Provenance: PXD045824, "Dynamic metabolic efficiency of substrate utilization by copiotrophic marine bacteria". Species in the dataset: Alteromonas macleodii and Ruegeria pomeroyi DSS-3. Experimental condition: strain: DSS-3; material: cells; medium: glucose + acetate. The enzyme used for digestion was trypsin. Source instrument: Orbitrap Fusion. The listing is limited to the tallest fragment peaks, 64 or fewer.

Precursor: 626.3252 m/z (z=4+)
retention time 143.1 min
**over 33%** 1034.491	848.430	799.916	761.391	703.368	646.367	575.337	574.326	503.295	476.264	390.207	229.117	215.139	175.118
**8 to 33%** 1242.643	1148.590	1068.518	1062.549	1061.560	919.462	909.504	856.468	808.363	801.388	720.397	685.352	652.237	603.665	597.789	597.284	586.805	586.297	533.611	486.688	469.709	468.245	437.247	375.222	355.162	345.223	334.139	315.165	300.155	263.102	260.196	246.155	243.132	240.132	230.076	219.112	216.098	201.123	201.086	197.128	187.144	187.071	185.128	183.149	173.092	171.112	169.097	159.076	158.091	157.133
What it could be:
#1 IEKPAAVEAFDAILDASDGIMVAR [firm]
Elemental formula: C110H180N28O36S
Mass error: -4.7 ppm
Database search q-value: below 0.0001
Observed mass: 2501.272 Da
Peak labels:
  158.09 y1-NH3
  175.12 y1
  215.14 a2
  240.13 int. PAA
  243.13 b2
  246.16 y2
  300.16 int. AVE
  334.14 int. AFD
  345.22 y3
  468.25 int. PAAVE
  476.26 y4
  586.30 b11^2
  646.37 y6
  761.39 y7
  848.43 y8
  909.50 b9
  919.46 y9
  1034.49 y10
  1242.64 b12